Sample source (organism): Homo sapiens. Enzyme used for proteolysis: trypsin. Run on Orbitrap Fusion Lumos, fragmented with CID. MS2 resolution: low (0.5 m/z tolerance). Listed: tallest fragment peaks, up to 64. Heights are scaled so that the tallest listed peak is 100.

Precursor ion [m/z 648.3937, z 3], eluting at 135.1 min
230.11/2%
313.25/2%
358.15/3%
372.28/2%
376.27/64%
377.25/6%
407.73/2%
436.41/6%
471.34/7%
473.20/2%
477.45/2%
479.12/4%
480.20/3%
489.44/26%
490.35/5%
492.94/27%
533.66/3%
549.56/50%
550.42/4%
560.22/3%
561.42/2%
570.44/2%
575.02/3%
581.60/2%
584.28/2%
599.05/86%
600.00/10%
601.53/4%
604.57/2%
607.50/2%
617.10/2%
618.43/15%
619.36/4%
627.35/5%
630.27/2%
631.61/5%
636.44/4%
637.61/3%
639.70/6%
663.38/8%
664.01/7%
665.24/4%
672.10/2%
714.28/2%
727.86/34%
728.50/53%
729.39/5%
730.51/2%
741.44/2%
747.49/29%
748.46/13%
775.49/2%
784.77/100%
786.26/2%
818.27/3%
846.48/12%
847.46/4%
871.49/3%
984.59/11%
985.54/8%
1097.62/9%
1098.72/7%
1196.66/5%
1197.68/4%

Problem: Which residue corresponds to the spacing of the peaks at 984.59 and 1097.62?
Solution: Subtraction gives 113.03, which matches the residue mass of leucine or isoleucine (L/I) (113.08).

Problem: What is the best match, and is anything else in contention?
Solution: [TMT6plex]-IINPM[Oxidation]GLLVEELK[TMT6plex] - 0.99

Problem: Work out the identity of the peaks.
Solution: y1 376.27, y2 489.44, y3 618.43, y4 747.49, y5 846.48, b3 570.44, b6 871.49, b6²⁺ 436.41, b7 984.59, b7²⁺ 492.94, b8 1097.62, b8²⁺ 549.56, b9 1196.66, b9²⁺ 599.05, b10²⁺ 663.38, b11²⁺ 727.86, b12²⁺ 784.77, b12-H2O²⁺ 775.49, y1+i 377.25, y2+i 490.35, y3+i 619.36, y4+i 748.46, y5+i 847.46, b7+i 985.54, b8+i 1098.72, b9+i 1197.68

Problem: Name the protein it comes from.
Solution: Large ribosomal subunit protein mL44 (MRPL44, Q9H9J2), residues 234 to 246.

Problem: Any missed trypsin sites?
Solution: Missed cleavages: none.